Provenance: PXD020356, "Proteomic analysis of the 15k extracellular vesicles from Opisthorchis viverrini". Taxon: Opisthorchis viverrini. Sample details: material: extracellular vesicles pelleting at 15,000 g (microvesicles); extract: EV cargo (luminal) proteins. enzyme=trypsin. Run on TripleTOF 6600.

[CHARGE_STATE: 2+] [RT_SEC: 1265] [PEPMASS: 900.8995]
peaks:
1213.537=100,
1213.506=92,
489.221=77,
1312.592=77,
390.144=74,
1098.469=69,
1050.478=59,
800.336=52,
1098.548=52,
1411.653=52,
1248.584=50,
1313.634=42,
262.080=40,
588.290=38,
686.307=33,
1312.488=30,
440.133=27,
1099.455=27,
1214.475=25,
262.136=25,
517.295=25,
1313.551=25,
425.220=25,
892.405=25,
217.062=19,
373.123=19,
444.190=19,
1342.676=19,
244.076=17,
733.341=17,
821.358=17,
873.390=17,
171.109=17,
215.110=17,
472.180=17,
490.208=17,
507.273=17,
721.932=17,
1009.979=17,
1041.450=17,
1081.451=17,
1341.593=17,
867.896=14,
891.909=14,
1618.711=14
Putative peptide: M[Oxidation]NQVVDGLQNYM[Oxidation]NDK (0.99)
Modified residues: oxidation on M1 and oxidation on M12 | Chemical formula: C73H117N21O28S2 | Precursor mass error: +1.4 ppm
What each peak is:
244.08 → b2-H2O
262.14 → y2
373.12 → b3-NH3
390.14 → b3
472.18 → b4-NH3
489.22 → b4
588.29 → b5
800.34 → y6
891.91 → p-H2O^2+
892.41 → p-H2O^2+ iso1
1041.45 → y8
1081.45 → y9-NH3
1098.47 → y9
1213.51 → y10
1248.58 → y11-CH4SO
1312.59 → y11
1411.65 → y12